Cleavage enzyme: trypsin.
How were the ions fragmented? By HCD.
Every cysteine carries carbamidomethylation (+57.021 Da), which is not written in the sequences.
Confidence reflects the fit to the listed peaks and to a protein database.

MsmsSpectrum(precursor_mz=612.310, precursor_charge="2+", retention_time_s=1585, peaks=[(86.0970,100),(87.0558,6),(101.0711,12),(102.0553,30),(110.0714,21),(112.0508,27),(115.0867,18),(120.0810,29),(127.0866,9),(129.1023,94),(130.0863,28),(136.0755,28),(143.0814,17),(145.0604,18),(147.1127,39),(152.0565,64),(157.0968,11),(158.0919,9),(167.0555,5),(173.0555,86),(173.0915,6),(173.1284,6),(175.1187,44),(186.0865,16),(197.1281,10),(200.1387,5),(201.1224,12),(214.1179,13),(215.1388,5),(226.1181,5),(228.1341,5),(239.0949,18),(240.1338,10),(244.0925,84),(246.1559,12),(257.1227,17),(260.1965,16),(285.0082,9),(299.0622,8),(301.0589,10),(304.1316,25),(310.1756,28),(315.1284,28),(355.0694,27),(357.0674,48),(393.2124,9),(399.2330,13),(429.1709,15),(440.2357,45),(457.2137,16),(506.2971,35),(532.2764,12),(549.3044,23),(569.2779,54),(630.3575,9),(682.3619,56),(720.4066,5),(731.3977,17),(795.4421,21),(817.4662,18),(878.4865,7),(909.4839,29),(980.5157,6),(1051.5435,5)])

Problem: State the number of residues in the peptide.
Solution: It has 11 residues.

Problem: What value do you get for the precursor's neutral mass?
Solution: Applying (m/z − 1.00728) × 2 yields 1222.605 Da.

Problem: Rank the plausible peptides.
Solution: [Carbamyl]-EAANLLEGHAR (99%)

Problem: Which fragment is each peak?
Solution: Imm-L/I (86.0970) | b1 (173.0555) | b2 (244.0925) | y6 (682.3619) | y5 (569.2779) | y4 (440.2357) | y1 (175.1187) | Imm-E (102.0553) | y8 (909.4839) | b3 (315.1284) | Imm-H (110.0714) | y7 (795.4421) | a1 (145.0604) | int(AA-CO) (115.0867) | int(AA) (143.0814) | int(AAN) (257.1227) | int(AN) (186.0865) | b4 (429.1709) | y2 (246.1559) | y1-NH3 (158.0919) | Imm-N (87.0558) | y9 (980.5157) | int(NL) (228.1341) | int(NL-CO) (200.1387)

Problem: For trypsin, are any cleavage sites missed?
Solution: Zero missed sites.

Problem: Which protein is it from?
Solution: Golgi integral membrane protein 4 (GOLIM4, O00461), residues 380 to 390.

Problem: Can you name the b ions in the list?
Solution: b1, b2, b3 and b4.